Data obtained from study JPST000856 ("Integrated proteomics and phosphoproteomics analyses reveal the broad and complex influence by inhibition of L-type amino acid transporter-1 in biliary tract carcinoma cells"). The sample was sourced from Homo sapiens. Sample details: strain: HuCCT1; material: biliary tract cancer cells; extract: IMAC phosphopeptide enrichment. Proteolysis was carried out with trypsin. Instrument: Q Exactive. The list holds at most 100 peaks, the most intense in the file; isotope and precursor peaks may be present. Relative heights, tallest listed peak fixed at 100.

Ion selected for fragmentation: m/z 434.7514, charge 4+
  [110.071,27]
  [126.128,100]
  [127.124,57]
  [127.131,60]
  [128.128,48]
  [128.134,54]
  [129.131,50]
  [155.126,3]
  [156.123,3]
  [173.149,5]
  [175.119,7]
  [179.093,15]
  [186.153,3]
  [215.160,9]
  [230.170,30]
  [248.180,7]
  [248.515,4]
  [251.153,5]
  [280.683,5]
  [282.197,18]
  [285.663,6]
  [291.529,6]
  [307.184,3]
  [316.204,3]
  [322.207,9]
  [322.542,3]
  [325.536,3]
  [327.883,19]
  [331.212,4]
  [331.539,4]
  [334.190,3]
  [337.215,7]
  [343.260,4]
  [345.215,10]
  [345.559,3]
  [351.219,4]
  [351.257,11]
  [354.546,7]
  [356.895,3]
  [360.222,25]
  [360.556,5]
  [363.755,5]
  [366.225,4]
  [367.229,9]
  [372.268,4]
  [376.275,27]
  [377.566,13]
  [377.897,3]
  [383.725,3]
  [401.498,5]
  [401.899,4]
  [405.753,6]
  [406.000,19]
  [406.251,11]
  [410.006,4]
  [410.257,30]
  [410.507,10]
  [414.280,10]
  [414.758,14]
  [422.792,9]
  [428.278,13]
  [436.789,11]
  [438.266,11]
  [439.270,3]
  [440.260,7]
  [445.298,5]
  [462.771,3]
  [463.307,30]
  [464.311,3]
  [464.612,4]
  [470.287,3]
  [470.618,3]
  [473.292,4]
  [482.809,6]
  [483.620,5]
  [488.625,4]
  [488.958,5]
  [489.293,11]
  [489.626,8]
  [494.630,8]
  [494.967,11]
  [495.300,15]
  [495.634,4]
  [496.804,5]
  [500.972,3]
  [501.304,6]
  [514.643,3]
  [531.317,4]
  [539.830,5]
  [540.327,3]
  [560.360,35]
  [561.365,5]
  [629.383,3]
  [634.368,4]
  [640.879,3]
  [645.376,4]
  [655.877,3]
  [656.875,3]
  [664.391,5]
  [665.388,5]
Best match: [TMT6plex]-K[TMT6plex]REHS[Phospho]PSK[TMT6plex] (0.98)
PTMs: a TMT 6/10/11-plex tag on the N-terminus, a TMT 6/10/11-plex tag on K1, phosphorylation on S5 and a TMT 6/10/11-plex tag on K8
Share of listed intensity explained: 57%
Backbone bonds with an ion: 6 of 7
Protein match: Pre-mRNA-splicing factor 38B (PRPF38B, Q5VTL8)
Protein positions: 487-494
Species: Homo sapiens
Annotation:
- reporter ion, 126.128
- reporter ion, 127.131
- reporter ion, 127.124
- reporter ion, 128.134
- reporter ion, 129.131
- reporter ion, 128.128
- y3, 560.360
- prec-H3PO4^4, 410.257
- cleaved tag, 230.170
- y2, 463.307
- H immonium, 110.071
- y1, 376.275
- b3-NH3^2, 428.278
- b3^2, 436.789
- prec-H3PO4^4 M+1, 410.507
- b4^3, 337.215
- b3^3, 291.529
- y3 M+1, 561.365
- b2-NH3^2, 363.755
- b5-H3PO4^2, 539.830
- y2-H2O, 445.298
- y3^2, 280.683
- b4-NH3^2, 496.804
- b2^2, 372.268
- y2 M+1, 464.311
- b5-H3PO4^2 M+1, 540.327
- y5-H3PO4^2, 383.725
- y4-H3PO4, 629.383